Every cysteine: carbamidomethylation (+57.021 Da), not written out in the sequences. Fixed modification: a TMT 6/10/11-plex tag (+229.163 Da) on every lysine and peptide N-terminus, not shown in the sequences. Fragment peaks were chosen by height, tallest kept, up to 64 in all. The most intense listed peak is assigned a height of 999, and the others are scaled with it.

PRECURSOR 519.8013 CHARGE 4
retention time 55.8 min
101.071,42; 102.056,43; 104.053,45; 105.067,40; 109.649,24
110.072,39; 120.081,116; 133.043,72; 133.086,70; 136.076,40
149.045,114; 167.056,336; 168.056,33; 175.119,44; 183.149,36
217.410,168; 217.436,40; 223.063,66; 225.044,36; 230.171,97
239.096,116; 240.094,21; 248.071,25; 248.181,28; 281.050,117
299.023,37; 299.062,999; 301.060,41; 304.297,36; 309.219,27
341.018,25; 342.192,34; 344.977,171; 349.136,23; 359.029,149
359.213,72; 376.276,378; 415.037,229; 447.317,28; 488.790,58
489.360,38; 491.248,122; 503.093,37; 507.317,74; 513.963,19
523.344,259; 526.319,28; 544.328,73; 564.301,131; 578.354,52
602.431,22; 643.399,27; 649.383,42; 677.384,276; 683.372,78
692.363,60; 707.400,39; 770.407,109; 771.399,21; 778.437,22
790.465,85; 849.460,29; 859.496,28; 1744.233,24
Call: VAGSVTELIQAAEAMK, probability 90%
Modifications: only the fixed ones; Calculated mass: 2075.1702 Da; Mass error: +2.8 ppm; Share of listed intensity explained: 16%; Residues the ladder does not order: V1-S4, T6-Q10
Annotation: 101.071 [immonium Q], 102.056 [immonium E], 104.053 [immonium M], 230.171 [cleaved tag], 376.276 [y1], 507.317 [y2], 526.319 [b4-H2O], 544.328 [b4], 578.354 [y3], 643.399 [b5], 707.400 [y4], 778.437 [y5], 849.460 [y6]
Probable co-eluting peptide: NYGLLSCFK [z=3] - 523.344 [y2], 564.301 [b3], 677.384 [b4], 683.372 [y3], 770.407 [y4], 790.465 [b5]

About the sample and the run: In terms of species, the sample is from Rattus norvegicus. The proteins had been digested by trypsin. Spectra were acquired by HCD fragmentation; the instrument was Q Exactive HF.